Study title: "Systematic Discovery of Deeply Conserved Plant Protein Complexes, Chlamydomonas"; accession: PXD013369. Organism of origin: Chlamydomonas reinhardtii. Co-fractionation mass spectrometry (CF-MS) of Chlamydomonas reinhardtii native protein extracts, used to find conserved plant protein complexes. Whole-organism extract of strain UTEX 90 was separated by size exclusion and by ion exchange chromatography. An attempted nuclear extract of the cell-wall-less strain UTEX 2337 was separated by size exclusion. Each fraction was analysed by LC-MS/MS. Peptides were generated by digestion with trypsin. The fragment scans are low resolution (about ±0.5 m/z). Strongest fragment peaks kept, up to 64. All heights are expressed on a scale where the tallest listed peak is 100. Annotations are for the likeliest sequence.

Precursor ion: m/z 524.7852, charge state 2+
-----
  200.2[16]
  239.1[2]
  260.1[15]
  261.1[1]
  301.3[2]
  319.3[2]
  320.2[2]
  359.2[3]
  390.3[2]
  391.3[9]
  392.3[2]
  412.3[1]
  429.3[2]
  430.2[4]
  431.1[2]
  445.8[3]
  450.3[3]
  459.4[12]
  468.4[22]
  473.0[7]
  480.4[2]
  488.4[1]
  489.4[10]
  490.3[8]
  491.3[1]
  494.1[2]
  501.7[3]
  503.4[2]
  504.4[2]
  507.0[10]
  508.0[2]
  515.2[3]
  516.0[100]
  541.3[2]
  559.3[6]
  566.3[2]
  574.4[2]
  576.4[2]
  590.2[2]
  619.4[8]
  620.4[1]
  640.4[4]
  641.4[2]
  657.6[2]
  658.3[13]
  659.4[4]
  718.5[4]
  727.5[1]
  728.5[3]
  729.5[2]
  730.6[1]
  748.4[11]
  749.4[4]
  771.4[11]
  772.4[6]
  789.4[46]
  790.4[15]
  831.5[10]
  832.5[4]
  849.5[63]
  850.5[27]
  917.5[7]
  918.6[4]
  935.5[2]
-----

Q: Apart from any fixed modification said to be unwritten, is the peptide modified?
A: Modifications to report: none.

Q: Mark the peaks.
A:
  260.1 y2 +KL
  391.3 y3 +M
  619.4 y5 +EV
  748.4 y6 +E
  849.5 y7 +T
  489.4 y8++ +K
  200.2 b2 +AK
  301.3 b3 +T
  430.2 b4 +E
  559.3 b5 +E
  658.3 b6 +V
  789.4 b7 +M
  917.5 b8 +K
  459.4 b8++
  831.5 y7-H2O
  541.3 b5-H2O
  640.4 b6-H2O
  771.4 b7-H2O
  516.0 p-H2O++
  392.3 y3 13C
  431.1 b4 13C
  620.4 y5 13C
  659.4 b6 13C
  749.4 y6 13C
  790.4 b7 13C
  850.5 y7 13C
  918.6 b8 13C

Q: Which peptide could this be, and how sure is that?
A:
1. AKTEEVMKL 0.99

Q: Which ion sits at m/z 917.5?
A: m/z 917.5 represents b8, namely the first 8 residues (AKTEEVMK), charge 1+.

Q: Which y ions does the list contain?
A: y2, y3, y5, y6, y7 and y8.

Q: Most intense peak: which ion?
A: The ion p-H2O++ gives the peak at m/z 516.0; it corresponds to the whole peptide after loss of water.

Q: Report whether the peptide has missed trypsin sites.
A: Total missed: 2 (after K2 and K8).